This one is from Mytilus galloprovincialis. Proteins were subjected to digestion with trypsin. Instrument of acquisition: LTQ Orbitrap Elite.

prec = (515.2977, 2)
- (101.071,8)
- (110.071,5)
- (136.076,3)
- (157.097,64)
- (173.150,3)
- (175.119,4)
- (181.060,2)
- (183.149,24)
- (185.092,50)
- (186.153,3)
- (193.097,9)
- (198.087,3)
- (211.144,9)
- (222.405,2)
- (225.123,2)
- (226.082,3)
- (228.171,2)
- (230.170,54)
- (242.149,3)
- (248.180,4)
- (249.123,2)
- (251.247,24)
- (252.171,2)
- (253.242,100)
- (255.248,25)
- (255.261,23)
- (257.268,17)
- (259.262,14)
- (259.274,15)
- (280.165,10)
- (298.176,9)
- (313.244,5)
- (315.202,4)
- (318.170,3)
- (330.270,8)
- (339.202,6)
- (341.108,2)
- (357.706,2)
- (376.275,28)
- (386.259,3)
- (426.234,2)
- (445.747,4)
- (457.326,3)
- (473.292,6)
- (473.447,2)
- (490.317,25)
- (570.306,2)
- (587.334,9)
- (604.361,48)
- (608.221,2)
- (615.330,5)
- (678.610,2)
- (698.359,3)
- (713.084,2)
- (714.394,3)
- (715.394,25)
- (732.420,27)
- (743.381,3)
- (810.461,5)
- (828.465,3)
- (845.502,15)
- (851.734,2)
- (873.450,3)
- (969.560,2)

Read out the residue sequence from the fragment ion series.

The precursor, m/z 515.2977 with charge state 2+, has neutral mass 1028.581 Da.

We read the y series from the C-terminus, starting from water plus a proton (19.018):
y1 376.275: +357.257 = K(+229.16)
y2 490.317: +114.042 = N
y3 604.361: +114.044 = N
y4 732.420: +128.059 = Q
y5 845.502: +113.082 = L/I
Difference between MH+ and the last y ion: 184.09 = tentatively P + S, order unknown

b-ion ladder, read starting at the N-terminus, from a single proton (1.007):
b2 185.092: +184.085 = tentatively P + S, order unknown
b3 298.176: +113.084 = L/I
b4 426.234: +128.058 = Q
Gap from the last b ion to MH+ - H2O: 585.34 = a stretch that the mass alone does not identify

Together the steps give [gap 184.085]LQNNK[TMT6plex], with each open stretch written as its mass. Any L could be I.

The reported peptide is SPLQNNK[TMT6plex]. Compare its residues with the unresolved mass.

The gap of 184.085 is SP, calculated 184.085.
Peptide mass: 1028.582 Da (calculated).

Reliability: 0.99
Fragment matches: y1 = 376.275, y2 = 490.317, y3 = 604.361, y4 = 732.420, y5 = 845.502, b2 = 185.092, b3 = 298.176, b4 = 426.234, y2-NH3 = 473.292, y3-NH3 = 587.334, y4-NH3 = 715.394, b3-H2O = 280.165, a2 = 157.097, int PL-CO = 183.149, int PL = 211.144, int LQ = 242.149, int PLQ = 339.202, immonium Q = 101.071, cleaved tag = 230.170